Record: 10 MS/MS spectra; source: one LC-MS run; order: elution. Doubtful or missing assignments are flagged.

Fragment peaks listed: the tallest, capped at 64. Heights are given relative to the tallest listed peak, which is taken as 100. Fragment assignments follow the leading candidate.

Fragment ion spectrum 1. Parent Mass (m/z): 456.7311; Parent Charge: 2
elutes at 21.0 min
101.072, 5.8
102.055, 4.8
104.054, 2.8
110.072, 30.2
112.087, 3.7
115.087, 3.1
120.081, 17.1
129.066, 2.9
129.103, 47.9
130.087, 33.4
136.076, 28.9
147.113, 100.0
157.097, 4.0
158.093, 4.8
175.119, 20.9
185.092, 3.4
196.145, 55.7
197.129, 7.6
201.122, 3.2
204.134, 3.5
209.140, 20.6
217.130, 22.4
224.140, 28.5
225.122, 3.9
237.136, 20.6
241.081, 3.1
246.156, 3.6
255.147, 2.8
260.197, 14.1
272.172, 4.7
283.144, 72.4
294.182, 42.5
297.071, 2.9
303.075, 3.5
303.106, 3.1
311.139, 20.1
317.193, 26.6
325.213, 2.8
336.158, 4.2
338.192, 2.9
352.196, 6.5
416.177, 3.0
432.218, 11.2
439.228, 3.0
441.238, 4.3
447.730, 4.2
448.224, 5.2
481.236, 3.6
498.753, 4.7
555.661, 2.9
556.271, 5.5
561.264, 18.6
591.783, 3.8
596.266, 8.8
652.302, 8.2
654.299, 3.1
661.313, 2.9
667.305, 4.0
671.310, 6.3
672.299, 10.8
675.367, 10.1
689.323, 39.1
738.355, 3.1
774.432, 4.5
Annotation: no assignments
Assignment: no peptide assigned

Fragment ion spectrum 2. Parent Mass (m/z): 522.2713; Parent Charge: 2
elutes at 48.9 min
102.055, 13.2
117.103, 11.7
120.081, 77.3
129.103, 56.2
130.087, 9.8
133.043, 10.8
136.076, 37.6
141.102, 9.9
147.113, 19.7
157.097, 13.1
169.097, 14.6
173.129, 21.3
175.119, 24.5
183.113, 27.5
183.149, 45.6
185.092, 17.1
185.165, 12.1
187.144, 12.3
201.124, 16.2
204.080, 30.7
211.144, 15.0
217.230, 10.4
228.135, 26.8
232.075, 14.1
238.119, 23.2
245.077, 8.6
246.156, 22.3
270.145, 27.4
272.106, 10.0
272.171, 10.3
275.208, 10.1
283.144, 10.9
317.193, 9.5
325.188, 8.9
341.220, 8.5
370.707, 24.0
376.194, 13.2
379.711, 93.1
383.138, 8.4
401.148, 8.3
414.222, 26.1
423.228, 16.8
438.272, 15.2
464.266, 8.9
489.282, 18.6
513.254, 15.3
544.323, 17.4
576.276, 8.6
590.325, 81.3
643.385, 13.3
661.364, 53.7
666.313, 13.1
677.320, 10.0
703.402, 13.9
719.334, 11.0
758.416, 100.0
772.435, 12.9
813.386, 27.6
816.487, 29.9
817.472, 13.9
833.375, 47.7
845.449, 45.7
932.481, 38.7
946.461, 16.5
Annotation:
immonium E 102.055
y1 175.119
b2 272.106
b3-H2O 383.138
b3 401.148
parent-H2O++ 513.254
y4 544.323
y5 643.385
y6 772.435
Assignment: C(+39.99)KEVQQIR - possible

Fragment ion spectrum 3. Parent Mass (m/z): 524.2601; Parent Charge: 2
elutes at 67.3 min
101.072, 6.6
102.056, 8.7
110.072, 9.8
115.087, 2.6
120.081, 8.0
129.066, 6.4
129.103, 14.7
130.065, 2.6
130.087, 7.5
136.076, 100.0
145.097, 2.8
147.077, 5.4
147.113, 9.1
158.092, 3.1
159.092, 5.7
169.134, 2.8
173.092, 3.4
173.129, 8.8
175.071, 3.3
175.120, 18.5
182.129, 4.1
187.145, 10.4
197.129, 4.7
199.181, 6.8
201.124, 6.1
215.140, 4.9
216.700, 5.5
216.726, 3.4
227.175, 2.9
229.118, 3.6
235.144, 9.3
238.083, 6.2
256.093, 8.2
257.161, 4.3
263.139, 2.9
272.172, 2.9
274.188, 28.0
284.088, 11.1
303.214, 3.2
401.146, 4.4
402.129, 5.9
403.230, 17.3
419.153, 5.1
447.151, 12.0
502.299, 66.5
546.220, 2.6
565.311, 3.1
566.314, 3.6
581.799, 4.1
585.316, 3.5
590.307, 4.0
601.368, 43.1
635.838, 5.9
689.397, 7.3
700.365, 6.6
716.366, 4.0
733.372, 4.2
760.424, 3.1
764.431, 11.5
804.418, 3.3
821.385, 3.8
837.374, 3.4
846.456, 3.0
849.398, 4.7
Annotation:
immonium E 102.056
immonium Y 136.076
y1-NH3 158.092
y1 175.120
internal-VE-CO 201.124
internal-VE 229.118
internal-YV-CO 235.144
a3 256.093
y2-NH3 257.161
internal-YV 263.139
y2 274.188
b3 284.088
y3 403.230
b4 447.151
y4 502.299
b5 546.220
y5 601.368
y6 764.431
Assignment: D(-18.01)GEYVVEVR - likely / DGE(-18.01)YVVEVR - unlikely
Localization is not certain.

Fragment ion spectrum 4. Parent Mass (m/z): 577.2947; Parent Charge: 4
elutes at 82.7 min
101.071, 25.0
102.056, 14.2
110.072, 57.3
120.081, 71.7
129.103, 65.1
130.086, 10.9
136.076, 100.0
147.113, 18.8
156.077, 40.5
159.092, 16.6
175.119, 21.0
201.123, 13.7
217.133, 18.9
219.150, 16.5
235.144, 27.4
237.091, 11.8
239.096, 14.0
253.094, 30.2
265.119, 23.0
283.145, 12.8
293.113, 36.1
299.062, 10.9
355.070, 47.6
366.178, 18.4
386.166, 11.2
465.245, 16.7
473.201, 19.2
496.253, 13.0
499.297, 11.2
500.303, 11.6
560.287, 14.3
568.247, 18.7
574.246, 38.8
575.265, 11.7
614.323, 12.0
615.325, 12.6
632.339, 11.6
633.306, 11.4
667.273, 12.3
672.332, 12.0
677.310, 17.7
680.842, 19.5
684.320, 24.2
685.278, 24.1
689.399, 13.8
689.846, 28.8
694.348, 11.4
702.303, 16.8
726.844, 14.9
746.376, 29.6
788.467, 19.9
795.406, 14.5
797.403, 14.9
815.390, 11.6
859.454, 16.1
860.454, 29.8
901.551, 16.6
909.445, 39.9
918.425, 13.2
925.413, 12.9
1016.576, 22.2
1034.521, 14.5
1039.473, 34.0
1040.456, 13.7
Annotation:
immonium Q 101.071
a1 102.056
immonium H 110.072
y1 156.077
y3 386.166
y4 473.201
y5 574.246
b13-H2O++ 680.842
y6-NH3 685.278
b13++ 689.846
y6 702.303
y7 815.390
Assignment: ESKPPKPADEEIGIIQTSTEH - probable

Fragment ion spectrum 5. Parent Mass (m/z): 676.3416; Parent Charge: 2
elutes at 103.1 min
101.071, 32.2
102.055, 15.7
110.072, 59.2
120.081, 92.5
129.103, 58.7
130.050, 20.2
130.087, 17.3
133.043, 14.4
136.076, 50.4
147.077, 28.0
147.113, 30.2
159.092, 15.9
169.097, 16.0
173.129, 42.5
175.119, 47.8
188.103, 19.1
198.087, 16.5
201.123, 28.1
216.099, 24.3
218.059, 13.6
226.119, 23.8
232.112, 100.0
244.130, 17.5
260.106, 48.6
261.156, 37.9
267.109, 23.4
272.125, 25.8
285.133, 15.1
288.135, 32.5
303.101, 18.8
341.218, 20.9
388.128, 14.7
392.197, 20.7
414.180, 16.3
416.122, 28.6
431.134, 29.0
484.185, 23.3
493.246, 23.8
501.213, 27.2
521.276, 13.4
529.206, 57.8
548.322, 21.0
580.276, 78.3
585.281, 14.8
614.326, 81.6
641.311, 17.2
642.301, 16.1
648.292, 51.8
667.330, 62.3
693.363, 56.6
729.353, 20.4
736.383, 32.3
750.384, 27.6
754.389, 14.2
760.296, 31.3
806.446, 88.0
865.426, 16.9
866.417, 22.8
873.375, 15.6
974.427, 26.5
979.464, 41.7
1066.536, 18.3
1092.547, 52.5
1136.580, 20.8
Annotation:
a1 101.071
y1-H2O 129.103
y1-NH3 130.087
y1 147.113
a2 188.103
b2-H2O 198.087
b2 216.099
y2-NH3 244.130
y2 261.156
internal-NIL 341.218
y3 392.197
b4-NH3 416.122
y4 493.246
b5-NH3 529.206
y5 580.276
b6-H2O 641.311
b6-NH3 642.301
parent-H2O++ 667.330
y6 693.363
b7-H2O 754.389
y7 806.446
y10 1136.580
Assignment: QSCNILISTMNK - confident

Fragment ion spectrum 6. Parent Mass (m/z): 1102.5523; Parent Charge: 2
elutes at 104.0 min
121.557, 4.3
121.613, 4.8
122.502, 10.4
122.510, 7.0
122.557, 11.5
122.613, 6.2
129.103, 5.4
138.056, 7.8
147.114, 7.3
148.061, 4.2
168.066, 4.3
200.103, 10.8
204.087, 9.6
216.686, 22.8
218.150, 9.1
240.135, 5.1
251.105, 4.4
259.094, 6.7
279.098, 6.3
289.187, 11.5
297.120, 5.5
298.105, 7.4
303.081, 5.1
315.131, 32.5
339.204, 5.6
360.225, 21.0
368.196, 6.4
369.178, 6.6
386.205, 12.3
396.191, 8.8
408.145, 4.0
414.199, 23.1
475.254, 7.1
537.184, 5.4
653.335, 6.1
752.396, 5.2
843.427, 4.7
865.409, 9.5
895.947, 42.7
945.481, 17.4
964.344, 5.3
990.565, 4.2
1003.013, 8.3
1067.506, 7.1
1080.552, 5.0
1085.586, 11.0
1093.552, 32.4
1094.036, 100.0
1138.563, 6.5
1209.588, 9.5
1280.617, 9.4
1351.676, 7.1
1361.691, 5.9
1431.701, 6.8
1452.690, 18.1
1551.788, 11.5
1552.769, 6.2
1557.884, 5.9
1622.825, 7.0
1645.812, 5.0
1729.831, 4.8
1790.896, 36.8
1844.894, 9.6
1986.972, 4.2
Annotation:
y1-H2O 129.103
y1 147.114
b2 200.103
y2 218.150
internal-PAA 240.135
y3 289.187
b3-H2O 297.120
b3-NH3 298.105
b3 315.131
internal-VPAA 339.204
y4 360.225
a4 386.205
b4-H2O 396.191
b4 414.199
y5 475.254
b7 653.335
b8 752.396
y9 865.409
y20++ 895.947
y21++ 945.481
y22++ 1003.013
y11 1067.506
parent-H2O++ 1093.552
parent-NH3++ 1094.036
y13 1209.588
y14 1280.617
y16 1452.690
y17 1551.788
y18 1622.825
b19 1729.831
y20 1790.896
b20 1844.894
b22 1986.972
Assignment: QADVPAAVTAAAATTPAAEDAAAK, carrying a sodium ion in place of a proton (+21.982 Da) at an undetermined site - probable

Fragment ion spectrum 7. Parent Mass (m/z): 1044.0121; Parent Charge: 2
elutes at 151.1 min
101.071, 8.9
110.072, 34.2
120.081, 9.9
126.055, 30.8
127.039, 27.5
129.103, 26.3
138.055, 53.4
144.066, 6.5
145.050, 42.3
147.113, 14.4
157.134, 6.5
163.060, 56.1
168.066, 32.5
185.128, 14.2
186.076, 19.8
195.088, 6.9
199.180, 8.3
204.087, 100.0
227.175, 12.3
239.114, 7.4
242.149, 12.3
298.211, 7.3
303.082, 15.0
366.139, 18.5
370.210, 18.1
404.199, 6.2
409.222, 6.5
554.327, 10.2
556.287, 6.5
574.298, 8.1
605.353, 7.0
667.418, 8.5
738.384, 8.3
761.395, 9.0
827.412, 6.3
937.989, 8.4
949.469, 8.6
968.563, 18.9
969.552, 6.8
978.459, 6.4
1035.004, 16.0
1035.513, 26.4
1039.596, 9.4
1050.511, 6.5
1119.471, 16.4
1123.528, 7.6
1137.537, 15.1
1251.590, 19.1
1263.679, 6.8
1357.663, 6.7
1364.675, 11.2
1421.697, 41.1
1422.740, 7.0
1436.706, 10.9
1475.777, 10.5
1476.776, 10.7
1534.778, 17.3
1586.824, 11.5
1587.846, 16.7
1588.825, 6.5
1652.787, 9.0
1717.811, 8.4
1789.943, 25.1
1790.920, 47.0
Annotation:
immonium Q 101.071
immonium H 110.072
immonium F 120.081
y3 370.210
y4-H2O 409.222
y5-H2O 556.287
y5 574.298
y9 968.563
b18++ 978.459
parent-H2O++ 1035.004
parent-NH3++ 1035.513
y10 1039.596
b10 1119.471
b16 1717.811
Assignment: DMQGTEEEKAPLALFGHTL - likely

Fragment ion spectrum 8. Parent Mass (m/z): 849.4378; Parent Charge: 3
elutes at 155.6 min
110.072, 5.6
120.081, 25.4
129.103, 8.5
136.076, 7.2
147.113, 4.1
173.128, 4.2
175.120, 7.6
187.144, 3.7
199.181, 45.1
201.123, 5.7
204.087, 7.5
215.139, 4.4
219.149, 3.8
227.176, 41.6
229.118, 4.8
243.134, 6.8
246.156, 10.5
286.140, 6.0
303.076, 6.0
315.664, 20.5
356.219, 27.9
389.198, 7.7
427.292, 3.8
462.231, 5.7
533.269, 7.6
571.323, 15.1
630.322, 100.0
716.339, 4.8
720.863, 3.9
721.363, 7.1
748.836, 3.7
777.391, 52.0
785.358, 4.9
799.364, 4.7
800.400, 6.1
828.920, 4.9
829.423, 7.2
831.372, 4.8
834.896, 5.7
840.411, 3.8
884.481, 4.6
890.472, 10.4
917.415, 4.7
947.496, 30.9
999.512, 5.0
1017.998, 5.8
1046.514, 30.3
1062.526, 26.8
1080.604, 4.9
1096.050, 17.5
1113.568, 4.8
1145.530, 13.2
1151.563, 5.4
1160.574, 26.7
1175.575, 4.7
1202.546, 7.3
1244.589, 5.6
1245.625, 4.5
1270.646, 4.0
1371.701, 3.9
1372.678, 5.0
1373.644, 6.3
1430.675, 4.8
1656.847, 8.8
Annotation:
immonium F 120.081
y1 175.120
internal-TL-CO 187.144
a2 199.181
internal-EV-CO 201.123
internal-TL 215.139
b2 227.176
internal-EV 229.118
internal-LE 243.134
y2 246.156
internal-EVG 286.140
y6++ 315.664
b3 356.219
y7++ 389.198
y4 462.231
y5 533.269
y6 630.322
y7 777.391
b15++ 800.400
b16++ 828.920
b16++ isotope 829.423
b8 884.481
y8 890.472
y9 947.496
y19++ 1017.998
y20++ 1046.514
y10 1062.526
b10 1080.604
y21++ 1096.050
y22-H2O++ 1151.563
y22++ 1160.574
b12 1270.646
b13 1371.701
b16 1656.847
Assignment: LLEVGSERPVSCTLDGLFPASEAR - confident

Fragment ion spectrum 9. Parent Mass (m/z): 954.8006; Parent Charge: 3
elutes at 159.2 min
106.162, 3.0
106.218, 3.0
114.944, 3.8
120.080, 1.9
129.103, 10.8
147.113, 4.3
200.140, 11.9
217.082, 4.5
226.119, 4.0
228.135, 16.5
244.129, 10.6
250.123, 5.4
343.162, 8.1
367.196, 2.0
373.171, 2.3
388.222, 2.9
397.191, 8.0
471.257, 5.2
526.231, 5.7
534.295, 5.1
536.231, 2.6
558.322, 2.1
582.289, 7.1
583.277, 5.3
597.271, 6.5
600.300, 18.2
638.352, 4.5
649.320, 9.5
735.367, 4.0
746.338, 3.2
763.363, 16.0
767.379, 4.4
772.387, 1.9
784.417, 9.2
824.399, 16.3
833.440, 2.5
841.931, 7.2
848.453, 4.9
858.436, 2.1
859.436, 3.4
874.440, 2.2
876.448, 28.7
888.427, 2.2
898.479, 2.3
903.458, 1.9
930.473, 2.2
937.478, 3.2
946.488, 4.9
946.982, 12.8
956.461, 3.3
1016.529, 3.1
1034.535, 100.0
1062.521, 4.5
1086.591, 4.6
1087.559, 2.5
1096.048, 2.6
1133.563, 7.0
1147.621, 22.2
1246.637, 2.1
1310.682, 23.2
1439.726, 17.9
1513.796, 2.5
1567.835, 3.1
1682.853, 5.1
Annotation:
immonium F 120.080
y1-H2O 129.103
y1 147.113
b2 217.082
y4 388.222
y6 558.322
y8 833.440
y17++ 930.473
y10 1062.521
y20++ 1096.048
y11 1133.563
y12 1246.637
Assignment: TDLN(+0.98)NLEMAIKEDQIADNFQGISGPK - possible / TDLNN(+0.98)LEMAIKEDQIADNFQGISGPK - unlikely / TDLNNLEMAIKEDQ(+0.98)IADNFQGISGPK - unlikely
Localization is not certain.

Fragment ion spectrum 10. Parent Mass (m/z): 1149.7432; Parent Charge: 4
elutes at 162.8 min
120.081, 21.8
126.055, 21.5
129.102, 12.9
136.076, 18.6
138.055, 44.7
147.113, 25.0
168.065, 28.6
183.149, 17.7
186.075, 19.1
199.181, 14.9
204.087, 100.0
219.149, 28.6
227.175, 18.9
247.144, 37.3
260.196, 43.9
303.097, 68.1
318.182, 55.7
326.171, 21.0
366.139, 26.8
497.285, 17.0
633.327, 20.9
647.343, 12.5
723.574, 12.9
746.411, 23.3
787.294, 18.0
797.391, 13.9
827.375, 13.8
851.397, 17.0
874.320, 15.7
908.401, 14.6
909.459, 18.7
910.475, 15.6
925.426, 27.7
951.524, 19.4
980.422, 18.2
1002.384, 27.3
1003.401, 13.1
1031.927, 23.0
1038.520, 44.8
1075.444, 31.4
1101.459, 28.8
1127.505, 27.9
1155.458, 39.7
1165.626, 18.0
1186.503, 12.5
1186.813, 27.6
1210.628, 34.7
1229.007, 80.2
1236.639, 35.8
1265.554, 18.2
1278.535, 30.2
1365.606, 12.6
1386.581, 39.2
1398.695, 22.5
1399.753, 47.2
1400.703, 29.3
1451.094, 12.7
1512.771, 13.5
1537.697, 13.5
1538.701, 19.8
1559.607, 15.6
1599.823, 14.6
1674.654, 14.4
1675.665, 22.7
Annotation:
immonium F 120.081
y1-H2O 129.102
immonium Y 136.076
y1 147.113
a2 219.149
b2 247.144
y2 260.196
b3 318.182
internal-PID 326.171
b6 633.327
b7 746.411
y7 851.397
y15++ 908.401
b8 909.459
y8 980.422
y17++ 1031.927
b9 1038.520
y18++ 1075.444
y9 1127.505
y19++ 1155.458
y20++ 1229.007
y21++ 1278.535
y11 1365.606
y13 1537.697
y13 isotope 1538.701
Assignment: FVAISDLYEPIDDGC(+57.02)ESQVFC(+57.02)SC(+57.02)SYDATTHFETTC(+57.02)NDIK with an M+1 precursor - likely / FVAISDLYEPIDDGC(+57.02)ESQ(+0.98)VFC(+57.02)SC(+57.02)SYDATTHFETTC(+57.02)NDIK - unlikely
The 1 Da shift has two readings: isotope or deamidation.

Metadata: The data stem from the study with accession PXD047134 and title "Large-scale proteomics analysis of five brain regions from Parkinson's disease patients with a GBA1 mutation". Sample species: Homo sapiens. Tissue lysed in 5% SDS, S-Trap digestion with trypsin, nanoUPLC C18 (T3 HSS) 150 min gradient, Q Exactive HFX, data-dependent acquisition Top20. Sample conditions: material: brain tissue; clinical group: idiopathic Parkinson's disease. Peptides were produced with trypsin as the protease. MS2 fragmentation method: HCD.